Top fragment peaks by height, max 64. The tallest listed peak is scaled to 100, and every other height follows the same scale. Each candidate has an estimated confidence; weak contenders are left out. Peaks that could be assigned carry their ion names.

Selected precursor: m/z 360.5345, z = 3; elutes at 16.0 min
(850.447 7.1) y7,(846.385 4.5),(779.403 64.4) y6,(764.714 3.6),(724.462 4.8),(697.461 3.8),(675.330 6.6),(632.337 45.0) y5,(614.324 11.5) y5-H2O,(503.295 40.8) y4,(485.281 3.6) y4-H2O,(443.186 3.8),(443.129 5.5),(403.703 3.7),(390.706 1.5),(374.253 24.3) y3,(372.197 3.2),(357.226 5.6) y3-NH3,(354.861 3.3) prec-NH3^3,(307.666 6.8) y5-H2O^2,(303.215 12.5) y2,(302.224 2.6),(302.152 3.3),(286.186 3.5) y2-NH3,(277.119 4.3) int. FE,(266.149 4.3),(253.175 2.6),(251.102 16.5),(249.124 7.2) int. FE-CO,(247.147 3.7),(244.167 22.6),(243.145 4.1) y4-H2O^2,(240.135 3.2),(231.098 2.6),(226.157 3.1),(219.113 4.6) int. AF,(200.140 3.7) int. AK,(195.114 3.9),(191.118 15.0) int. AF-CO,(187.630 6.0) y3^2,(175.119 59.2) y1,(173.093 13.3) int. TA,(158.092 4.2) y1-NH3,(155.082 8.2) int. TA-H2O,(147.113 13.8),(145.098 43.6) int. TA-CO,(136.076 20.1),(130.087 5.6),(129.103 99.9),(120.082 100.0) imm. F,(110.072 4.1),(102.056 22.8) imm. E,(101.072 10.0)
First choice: KTAFEEAKR
Confidence: 99%
Modifications: none; Calculated monoisotopic mass: 1078.5771 Da; Error: +4.2 ppm; Intensity explained: 67%; Backbone bonds with an ion: 7 of 8; Measured neutral mass: 1078.582 Da; Residues whose order the peaks leave open: K1-T2

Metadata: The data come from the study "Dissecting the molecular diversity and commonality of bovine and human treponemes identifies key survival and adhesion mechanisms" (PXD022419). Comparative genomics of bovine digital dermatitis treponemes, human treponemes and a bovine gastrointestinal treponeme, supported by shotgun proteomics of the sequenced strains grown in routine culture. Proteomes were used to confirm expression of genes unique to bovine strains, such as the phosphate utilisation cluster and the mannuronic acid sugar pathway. Conditions of this sample: organism: Treponema sp. T19; material: cell pellet. Digestion protease: trypsin. Spectra were acquired on Q Exactive.